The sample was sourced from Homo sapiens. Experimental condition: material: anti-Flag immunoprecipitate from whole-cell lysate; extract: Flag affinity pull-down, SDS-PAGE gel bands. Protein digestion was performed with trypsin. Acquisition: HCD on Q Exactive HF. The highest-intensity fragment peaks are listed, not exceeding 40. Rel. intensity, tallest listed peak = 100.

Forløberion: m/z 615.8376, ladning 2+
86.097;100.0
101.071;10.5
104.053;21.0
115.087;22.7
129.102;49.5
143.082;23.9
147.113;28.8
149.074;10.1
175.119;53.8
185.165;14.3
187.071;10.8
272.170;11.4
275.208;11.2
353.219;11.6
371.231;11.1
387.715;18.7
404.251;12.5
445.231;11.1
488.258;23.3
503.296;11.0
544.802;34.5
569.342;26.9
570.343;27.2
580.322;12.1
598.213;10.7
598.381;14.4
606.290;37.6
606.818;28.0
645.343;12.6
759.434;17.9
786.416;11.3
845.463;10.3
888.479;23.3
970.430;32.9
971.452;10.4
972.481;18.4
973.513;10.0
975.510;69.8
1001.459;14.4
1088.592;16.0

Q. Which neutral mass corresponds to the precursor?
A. 1229.661 Da. Working: subtract the proton mass 1.00728 from the m/z, then multiply by 2.

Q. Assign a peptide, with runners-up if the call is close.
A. AALSENEQLKK
ID confidence: confident, 99%

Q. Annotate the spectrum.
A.
mz,ion
147.113,y1
275.208,y2
759.434,y6
888.479,y7
975.510,y8
488.258,y8++
1088.592,y9
544.802,y9++
580.322,y10++
143.082,b2
129.102,y1-H2O
115.087,a2
86.097,immonium L/I
101.071,immonium Q

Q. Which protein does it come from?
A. Cyclic AMP-dependent transcription factor ATF-6 alpha (ATF6, P18850), residues 340 to 350.

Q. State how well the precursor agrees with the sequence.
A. Compared with the calculated m/z (615.8381), the error amounts to -0.7 ppm.